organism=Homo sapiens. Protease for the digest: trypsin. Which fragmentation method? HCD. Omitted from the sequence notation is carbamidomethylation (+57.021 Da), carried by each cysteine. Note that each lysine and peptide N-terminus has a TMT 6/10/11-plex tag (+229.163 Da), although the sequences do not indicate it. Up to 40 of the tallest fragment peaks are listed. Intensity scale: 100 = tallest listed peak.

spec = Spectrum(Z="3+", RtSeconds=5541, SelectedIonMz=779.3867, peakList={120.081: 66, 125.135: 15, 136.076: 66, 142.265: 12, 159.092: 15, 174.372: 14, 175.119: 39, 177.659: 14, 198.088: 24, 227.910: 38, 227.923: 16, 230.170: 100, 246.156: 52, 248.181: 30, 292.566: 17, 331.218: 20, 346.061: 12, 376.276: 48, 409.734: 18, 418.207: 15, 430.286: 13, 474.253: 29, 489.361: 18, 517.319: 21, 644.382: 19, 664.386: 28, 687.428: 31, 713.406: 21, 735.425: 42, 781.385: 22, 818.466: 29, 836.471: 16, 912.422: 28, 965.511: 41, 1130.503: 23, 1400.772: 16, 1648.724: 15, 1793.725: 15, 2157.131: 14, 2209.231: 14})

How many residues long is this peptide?
19 residues long.

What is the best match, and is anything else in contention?
SISFATELQSMMYSLGDAR
ID confidence: near certain, 99%
Could also be: none close

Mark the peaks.
175.12 y1 | 246.16 y2 | 418.21 y4 | 781.39 y7 | 912.42 y8 | 1130.50 y10 | 430.29 b2 | 517.32 b3 | 664.39 b4 | 735.43 b5 | 836.47 b6 | 965.51 b7 | 818.47 b6-H2O | 120.08 F immonium | 136.08 Y immonium | 230.17 intact tag

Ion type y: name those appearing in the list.
y1, y2, y4, y7, y8 and y10.

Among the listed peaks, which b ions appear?
b2, b3, b4, b5, b6 and b7.

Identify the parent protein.
Transcription initiation protein SPT3 homolog (SUPT3H, O75486), residues 23 to 41.

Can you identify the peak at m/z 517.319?
You are looking at b3 at m/z 517.319, which corresponds to the first 3 residues (SIS), charge 1+.